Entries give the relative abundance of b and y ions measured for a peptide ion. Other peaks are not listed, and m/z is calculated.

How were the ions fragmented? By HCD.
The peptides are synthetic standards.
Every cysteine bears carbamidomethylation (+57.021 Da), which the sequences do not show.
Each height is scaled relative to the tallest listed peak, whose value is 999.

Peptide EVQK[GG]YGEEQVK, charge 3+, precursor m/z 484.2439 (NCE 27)
147.113|120 [y1+]
229.118|40 [b2+]
246.181|50 [y2+]
345.177|40 [y6++]
374.240|50 [y3+]
426.709|60 [y7++]
503.282|200 [y4+]
547.777|190 [y8++]
611.807|60 [y9++]
632.325|180 [y5+]
689.346|999 [y6+]
852.410|330 [y7+]

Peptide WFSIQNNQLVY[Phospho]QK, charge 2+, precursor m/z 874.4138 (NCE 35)
147.113|80 [y1+]
275.171|130 [y2+]
334.155|290 [b2+]
421.187|280 [b3+]
518.201|999 [y3+]
617.269|470 [y4+]
730.354|280 [y5+]
972.455|110 [y7+]
1086.498|160 [y8+]
1414.673|80 [y11+]

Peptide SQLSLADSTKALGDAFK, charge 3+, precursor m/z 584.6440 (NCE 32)
147.113|220 [y1+]
183.113|20 [y3++]
216.098|999 [b2+]
294.181|120 [y2+]
329.182|100 [b3+]
365.218|160 [y3+]
416.214|10 [b4+]
425.245|30 [y8++]
480.245|20 [y4+]
519.285|80 [y10++]
537.267|130 [y5+]
576.798|100 [y11++]
612.317|310 [y12++]
650.351|100 [y6+]
668.859|230 [y13++]
712.375|589 [y14++]
721.388|190 [y7+]
768.917|579 [y15++]
849.483|80 [y8+]
950.531|60 [y9+]
1037.563|90 [y10+]
1152.589|110 [y11+]
1223.627|110 [y12+]
1336.711|20 [y13+]

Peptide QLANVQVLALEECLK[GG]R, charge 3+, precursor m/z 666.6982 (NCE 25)
175.119|300 [y1+]
242.150|300 [b2+]
417.257|150 [y2+]
530.341|140 [y3+]
531.274|400 [y7++]
566.793|220 [y8++]
623.335|579 [y9++]
654.357|250 [b6+]
672.869|470 [y10++]
690.372|669 [y4+]
736.898|699 [y11++]
753.425|280 [b7+]
786.432|539 [y12++]
819.414|549 [y5+]
843.454|340 [y13++]
878.972|999 [y14++]
948.457|859 [y6+]
1061.541|599 [y7+]
1132.578|739 [y8+]
1245.662|290 [y9+]

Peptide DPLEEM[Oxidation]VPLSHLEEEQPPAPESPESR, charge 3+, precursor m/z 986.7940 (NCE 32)
175.119|60 [y1+]
213.087|200 [b2+]
262.151|130 [y2+]
326.171|220 [b3+]
401.190|110 [y7++]
436.709|30 [y8++]
455.214|190 [b4+]
485.235|60 [y9++]
488.246|100 [y4+]
533.762|889 [y10++]
575.278|240 [y5+]
584.256|120 [b5+]
632.798|20 [b11++]
704.321|40 [y6+]
731.292|180 [b6+]
753.861|20 [b13++]
801.374|470 [y7+]
818.382|30 [b14++]
830.360|160 [b7+]
872.411|110 [y8+]
882.903|30 [b15++]
916.427|20 [y16++]
946.933|20 [b16++]
959.943|20 [y17++]
969.464|539 [y9+]
1040.497|10 [b9+]
1065.011|60 [y19++]
1066.516|999 [y10+]
1114.545|20 [y20++]
1188.063|10 [y21++]
1194.575|60 [y11+]
1252.584|20 [y22++]
1264.588|20 [b11+]
1317.105|10 [y23++]
1323.618|50 [y12+]
1373.647|20 [y24++]
1377.672|10 [b12+]
1452.660|40 [y13+]
1581.703|50 [y14+]
1694.787|40 [y15+]
1764.800|20 [b15+]
1831.846|10 [y16+]
1892.858|30 [b16+]
1918.878|10 [y17+]

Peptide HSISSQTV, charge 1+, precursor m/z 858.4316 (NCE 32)
118.086|10 [y1+]
219.134|30 [y2+]
225.098|999 [b2+]
338.182|629 [b3+]
347.193|40 [y3+]
425.214|330 [b4+]
512.246|170 [b5+]
521.257|20 [y5+]
634.341|80 [y6+]
640.305|370 [b6+]
721.373|40 [y7+]
741.353|260 [b7+]

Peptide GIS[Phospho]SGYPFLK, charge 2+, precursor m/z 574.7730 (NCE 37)
147.113|270 [y1+]
171.113|140 [b2+]
260.197|310 [y2+]
334.194|10 [y5++]
338.111|40 [b3+]
407.265|130 [y3+]
504.318|999 [y4+]
667.381|210 [y5+]
724.403|210 [y6+]
811.435|130 [y7+]
978.433|30 [y8+]

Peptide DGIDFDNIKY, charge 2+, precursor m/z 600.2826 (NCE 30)
173.056|150 [b2+]
182.081|160 [y1+]
286.140|260 [b3+]
310.176|649 [y2+]
401.167|160 [b4+]
423.260|70 [y3+]
514.258|20 [y8++]
537.303|110 [y4+]
548.235|40 [b5+]
652.330|220 [y5+]
663.262|20 [b6+]
777.305|30 [b7+]
799.398|340 [y6+]
890.389|40 [b8+]
914.425|999 [y7+]
1027.510|60 [y8+]

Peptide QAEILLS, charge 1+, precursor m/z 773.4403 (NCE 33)
200.103|360 [b2+]
329.146|999 [b3+]
442.230|579 [b4+]
555.314|230 [b5+]

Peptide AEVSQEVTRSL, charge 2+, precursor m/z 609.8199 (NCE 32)
132.102|20 [y1+]
201.087|809 [b2+]
219.134|50 [y2+]
300.155|140 [b3+]
375.235|100 [y3+]
387.187|50 [b4+]
416.730|20 [y7++]
460.246|30 [y8++]
476.283|280 [y4+]
509.780|10 [y9++]
515.246|20 [b5+]
575.351|310 [y5+]
644.289|30 [b6+]
704.394|500 [y6+]
832.452|340 [y7+]
919.484|999 [y8+]
1000.506|60 [b9+]
1018.553|340 [y9+]